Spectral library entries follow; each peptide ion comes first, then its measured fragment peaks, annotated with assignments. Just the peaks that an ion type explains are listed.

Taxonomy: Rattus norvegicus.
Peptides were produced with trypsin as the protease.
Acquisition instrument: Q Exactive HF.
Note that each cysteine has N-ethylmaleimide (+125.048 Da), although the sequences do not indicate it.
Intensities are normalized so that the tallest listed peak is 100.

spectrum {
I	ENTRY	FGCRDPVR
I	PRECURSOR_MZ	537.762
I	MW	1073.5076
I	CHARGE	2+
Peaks
112.087: 5 [R-NH3 immonium]
120.081: 36 [F immonium]
158.092: 5 [y1-NH3]
169.133: 4 [internal PV-CO]
175.119: 56 [y1]
177.102: 4 [a2]
197.128: 4 [internal PV]
205.096: 4 [b2]
257.160: 2 [y2-NH3]
352.644: 2 [b5++]
353.229: 5 [y3-H2O]
354.213: 6 [y3-NH3]
371.240: 100 [y3]
486.268: 3 [y4]
529.248: 9 [p-NH3++]
589.258: 5 [b4]
625.343: 2 [y5-NH3]
687.252: 5 [b5-NH3]
704.281: 64 [b5]
801.332: 2 [b6]
853.397: 3 [y6-NH3]
872.410: 9 [a7]
900.401: 6 [b7]
910.418: 12 [y7-NH3]
}
Reliability: 99%

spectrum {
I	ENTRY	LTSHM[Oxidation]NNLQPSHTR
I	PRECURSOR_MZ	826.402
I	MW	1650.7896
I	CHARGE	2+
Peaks
175.118: 17 [y1]
197.104: 10 [internal SH-CO]
197.127: 5 [b2-H2O]
225.098: 12 [internal SH]
276.167: 11 [y2]
411.234: 11 [a4]
413.221: 9 [y3]
421.220: 4 [b4-H2O]
439.228: 14 [b4]
522.268: 7 [b5-CH4SO]
579.289: 5 [y5-H2O]
580.281: 7 [y5-NH3]
586.264: 4 [b5]
597.310: 100 [y5]
643.822: 16 [y11-CH4SO++]
667.307: 5 [y11-NH3++]
675.819: 17 [y11++]
687.336: 18 [y12-CH4SO++]
708.343: 4 [y6-NH3]
710.327: 5 [y12-H2O++]
719.334: 9 [y12++]
725.366: 30 [y6]
769.861: 4 [y13++]
794.400: 60 [p-CH4SO++]
814.351: 7 [b7]
817.388: 11 [p-H2O++]
817.890: 14 [p-NH3++]
838.455: 18 [y7]
927.448: 5 [b8]
952.490: 15 [y8]
991.495: 16 [b9-CH4SO]
1055.495: 8 [b9]
1066.533: 41 [y9]
1149.574: 34 [y10-CH4SO]
1213.562: 14 [y10]
}
Reliability: 99%

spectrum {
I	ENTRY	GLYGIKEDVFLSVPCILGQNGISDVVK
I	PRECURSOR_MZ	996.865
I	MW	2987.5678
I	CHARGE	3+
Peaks
246.181: 11 [y2]
298.121: 19 [internal PC-CO]
326.116: 49 [internal PC]
334.177: 4 [b3]
345.248: 5 [y3]
391.196: 6 [b4]
439.199: 40 [internal PCI]
460.274: 6 [y4]
472.238: 8 [internal KEDV]
476.286: 9 [a5]
504.281: 9 [b5]
547.307: 17 [y5]
552.285: 12 [internal PCIL]
561.793: 5 [b10++]
652.847: 8 [b12-H2O++]
661.848: 4 [b12++]
717.413: 14 [y7]
737.361: 7 [internal PCILGQ]
761.414: 5 [b7]
784.409: 38 [y14++]
831.453: 23 [y8]
876.438: 12 [b8]
942.484: 7 [y9-NH3]
959.509: 8 [y9]
975.512: 53 [b9]
999.513: 5 [y10-NH3]
1016.535: 71 [y10]
1122.580: 36 [b10]
1129.620: 36 [y11]
1235.671: 9 [b11]
1242.701: 15 [y12]
1304.683: 26 [b12-H2O]
1322.678: 14 [b12]
1403.756: 13 [b13-H2O]
1421.752: 25 [b13]
1470.749: 7 [y13]
1549.783: 4 [y14-H2O]
1567.812: 100 [y14]
}
Reliability: 99%